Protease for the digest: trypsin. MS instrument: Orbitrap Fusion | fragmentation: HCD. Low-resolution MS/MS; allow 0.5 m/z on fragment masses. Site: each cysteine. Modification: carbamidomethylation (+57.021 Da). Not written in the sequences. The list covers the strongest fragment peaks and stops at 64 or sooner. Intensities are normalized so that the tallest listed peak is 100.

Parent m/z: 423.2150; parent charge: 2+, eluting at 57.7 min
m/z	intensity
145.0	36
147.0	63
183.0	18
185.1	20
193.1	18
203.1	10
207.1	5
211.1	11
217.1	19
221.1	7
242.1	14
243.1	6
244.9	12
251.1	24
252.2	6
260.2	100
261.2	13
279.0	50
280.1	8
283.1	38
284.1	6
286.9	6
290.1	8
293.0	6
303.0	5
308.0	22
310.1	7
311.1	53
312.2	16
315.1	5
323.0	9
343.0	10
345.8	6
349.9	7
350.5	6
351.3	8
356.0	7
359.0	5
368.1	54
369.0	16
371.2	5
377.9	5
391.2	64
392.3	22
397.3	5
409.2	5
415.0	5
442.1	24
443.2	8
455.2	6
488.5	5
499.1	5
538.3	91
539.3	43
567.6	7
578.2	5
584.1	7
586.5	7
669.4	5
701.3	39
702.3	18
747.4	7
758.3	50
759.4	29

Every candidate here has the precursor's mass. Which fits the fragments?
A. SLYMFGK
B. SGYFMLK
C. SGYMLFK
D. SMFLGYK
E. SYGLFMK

Answer: B (SGYFMLK). Compare the matched b and y ions: 5 for A, 11 for B, 7 for C, 3 for D and 5 for E.

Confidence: very strong, 99%
Marked peaks:
* 145.0 = b2
* 147.0 = y1
* 242.1 = y2-H2O
* 260.2 = y2
* 290.1 = b3-H2O
* 308.0 = b3
* 391.2 = y3
* 392.3 = y3 M+1
* 455.2 = b4
* 538.3 = y4
* 539.3 = y4 M+1
* 701.3 = y5
* 702.3 = y5 M+1
* 758.3 = y6
* 759.4 = y6 M+1